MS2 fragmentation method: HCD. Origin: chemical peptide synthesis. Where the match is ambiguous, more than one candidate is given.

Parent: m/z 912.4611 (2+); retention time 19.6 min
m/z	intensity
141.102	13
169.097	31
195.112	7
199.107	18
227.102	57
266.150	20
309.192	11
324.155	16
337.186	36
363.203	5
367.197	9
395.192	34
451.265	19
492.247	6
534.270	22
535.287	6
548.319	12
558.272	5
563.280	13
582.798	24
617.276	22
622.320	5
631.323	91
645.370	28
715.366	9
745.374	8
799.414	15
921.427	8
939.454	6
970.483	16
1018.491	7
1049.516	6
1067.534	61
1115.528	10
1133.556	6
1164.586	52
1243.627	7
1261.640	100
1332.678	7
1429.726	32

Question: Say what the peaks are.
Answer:
617.276 → y(5)
745.374 → y(6) +K
970.483 → y(9) +PGA
1067.534 → y(10) +P
534.270 → y(10)++
1164.586 → y(11) +P
582.798 → y(11)++
1261.640 → y(12) +P
631.323 → y(12)++
1332.678 → y(13) +A
1429.726 → y(14) +P
715.366 → y(14)++
799.414 → y(16)++ +PA
227.102 → b(2) +PE
324.155 → b(3) +P
395.192 → b(4) +A
492.247 → b(5) +P
563.280 → b(6) +A
1049.516 → y(10)-H2O
1243.627 → y(12)-H2O
622.320 → y(12)-H2O++
199.107 → a(2)
367.197 → a(4)
535.287 → a(6)
141.102 → int(PA-CO)
169.097 → int(PA)
195.112 → int(PP)
266.150 → int(PAP)
337.186 → int(PAPA)
363.203 → int(PAPP)
451.265 → int(PPGAK)
548.319 → int(PPPGAK)

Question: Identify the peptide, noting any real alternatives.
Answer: PEPAPAPPPPGAKPEEDK
ID confidence: confident, 99%
Alternatives: none

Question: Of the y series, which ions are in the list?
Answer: y5, y6, y9, y10, y11, y12, y13, y14 and y16.

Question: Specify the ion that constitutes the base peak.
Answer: m/z 1261.640 is labelled y(12), which refers to the last 12 residues (PPPPGAKPEEDK), charge 1+.